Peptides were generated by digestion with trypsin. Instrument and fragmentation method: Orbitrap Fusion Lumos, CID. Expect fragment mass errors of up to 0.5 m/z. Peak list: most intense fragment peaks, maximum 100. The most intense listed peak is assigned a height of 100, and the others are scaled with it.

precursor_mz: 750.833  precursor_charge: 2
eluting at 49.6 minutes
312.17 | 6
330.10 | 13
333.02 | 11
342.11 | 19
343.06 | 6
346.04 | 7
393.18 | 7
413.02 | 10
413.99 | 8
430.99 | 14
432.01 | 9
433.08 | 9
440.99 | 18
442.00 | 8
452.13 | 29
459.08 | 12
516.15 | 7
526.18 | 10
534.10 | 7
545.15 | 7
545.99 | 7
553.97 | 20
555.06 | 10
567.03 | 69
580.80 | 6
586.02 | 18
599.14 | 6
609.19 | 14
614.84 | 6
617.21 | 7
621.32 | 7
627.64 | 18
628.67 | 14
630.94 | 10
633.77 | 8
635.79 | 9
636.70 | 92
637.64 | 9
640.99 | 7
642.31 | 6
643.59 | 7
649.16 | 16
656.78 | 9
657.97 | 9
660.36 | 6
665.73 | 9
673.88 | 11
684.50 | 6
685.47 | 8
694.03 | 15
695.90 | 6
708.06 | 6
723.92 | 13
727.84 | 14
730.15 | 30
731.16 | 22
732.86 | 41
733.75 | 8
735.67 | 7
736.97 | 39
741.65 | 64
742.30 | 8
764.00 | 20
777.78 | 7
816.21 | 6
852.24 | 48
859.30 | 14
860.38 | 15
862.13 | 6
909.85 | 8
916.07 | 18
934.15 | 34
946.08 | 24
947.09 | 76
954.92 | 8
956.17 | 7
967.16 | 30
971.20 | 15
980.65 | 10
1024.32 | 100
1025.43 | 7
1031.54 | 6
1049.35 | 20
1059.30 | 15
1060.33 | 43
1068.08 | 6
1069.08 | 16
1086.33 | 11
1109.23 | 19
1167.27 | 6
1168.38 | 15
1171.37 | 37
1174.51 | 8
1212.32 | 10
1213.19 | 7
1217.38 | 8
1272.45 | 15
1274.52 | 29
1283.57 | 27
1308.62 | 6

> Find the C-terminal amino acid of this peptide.
Arginine (R)

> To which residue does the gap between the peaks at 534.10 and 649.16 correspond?
That is a gap of 115.06, so it matches aspartate (D) (residue mass 115.03).

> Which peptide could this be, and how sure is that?
IDTFGDDGLDYNR
Probability: 99%

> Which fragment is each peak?
1024.32  y9
636.70  y11^2
567.03  y4
741.65  prec-H2O^2
852.24  y7
736.97  y6
1171.37  y10
934.15  b9
967.16  y8
452.13  y3
1049.35  b10
764.00  b7
649.16  b6
1272.45  y11
330.10  b3
459.08  b4-H2O
1212.32  b11
534.10  b5
1213.19  b11 isotope
1025.43  y9 isotope
516.15  b5-H2O
312.17  b3-H2O

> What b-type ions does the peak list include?
b3, b5, b6, b7, b9, b10 and b11.

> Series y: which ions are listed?
y3, y4, y6, y7, y8, y9, y10 and y11.

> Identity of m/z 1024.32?
The ion y9 accounts for m/z 1024.32: the last 9 residues (GDDGLDYNR), charge 1+.

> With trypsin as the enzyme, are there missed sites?
Zero.